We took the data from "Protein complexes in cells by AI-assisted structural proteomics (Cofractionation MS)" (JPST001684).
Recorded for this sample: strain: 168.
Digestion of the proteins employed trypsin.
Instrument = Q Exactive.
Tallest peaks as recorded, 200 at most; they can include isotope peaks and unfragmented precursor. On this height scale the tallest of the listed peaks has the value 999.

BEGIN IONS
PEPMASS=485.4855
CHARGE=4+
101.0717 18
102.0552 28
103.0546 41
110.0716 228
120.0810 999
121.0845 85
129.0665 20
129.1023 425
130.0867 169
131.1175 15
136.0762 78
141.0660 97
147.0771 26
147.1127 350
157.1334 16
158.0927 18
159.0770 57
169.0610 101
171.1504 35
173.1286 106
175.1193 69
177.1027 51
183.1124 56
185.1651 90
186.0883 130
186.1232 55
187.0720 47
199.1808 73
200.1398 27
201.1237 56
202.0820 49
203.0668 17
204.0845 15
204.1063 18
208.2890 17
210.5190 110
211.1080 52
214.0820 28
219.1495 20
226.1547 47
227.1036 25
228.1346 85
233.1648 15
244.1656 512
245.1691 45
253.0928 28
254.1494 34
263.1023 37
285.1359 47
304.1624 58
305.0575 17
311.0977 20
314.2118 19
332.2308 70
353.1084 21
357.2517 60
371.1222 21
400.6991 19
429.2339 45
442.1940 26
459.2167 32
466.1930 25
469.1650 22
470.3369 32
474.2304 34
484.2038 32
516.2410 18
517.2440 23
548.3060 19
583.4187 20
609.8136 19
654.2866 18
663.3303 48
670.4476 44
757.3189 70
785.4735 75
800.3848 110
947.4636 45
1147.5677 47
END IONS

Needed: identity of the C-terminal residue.
It is lysine (K).

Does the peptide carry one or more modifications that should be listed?
No, none.

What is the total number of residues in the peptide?
Its length is 18 residues.

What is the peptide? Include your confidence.
LNSSGFDASLFHDTDGKK (99%)

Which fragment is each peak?
147.11 (y1 +K), 332.23 (y3 +GK), 548.31 (y5 +TD), 663.33 (y6 +D), 800.38 (y7 +H), 400.70 (y7²⁺), 947.46 (y8 +F), 474.23 (y8²⁺), 1147.57 (y10 +SL), 609.81 (y11²⁺ +A), 228.13 (b2 +LN), 459.22 (b5 +SSG), 129.10 (y1-H2O), 130.09 (y1-NH3), 211.11 (b2-NH3), 442.19 (b5-NH3), 200.14 (a2), 141.07 (AS-H2O internal), 159.08 (AS internal), 173.13 (SL-CO internal), 183.11 (SL-H2O internal), 186.12 (GK internal), 187.07 (DA internal), 201.12 (SL internal), 202.08 (NS internal), 253.09 (HD internal), 263.10 (FD internal), 285.14 (FH internal), 469.17 (HDTD internal), 110.07 (imm(H)), 120.08 (imm(F)), 121.08 (imm(F) isotope)

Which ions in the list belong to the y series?
y1, y3, y5, y6, y7, y8, y10 and y11.

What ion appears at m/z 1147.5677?
That's y10 at m/z 1147.5677, in other words the last 10 residues (SLFHDTDGKK), charge 1+.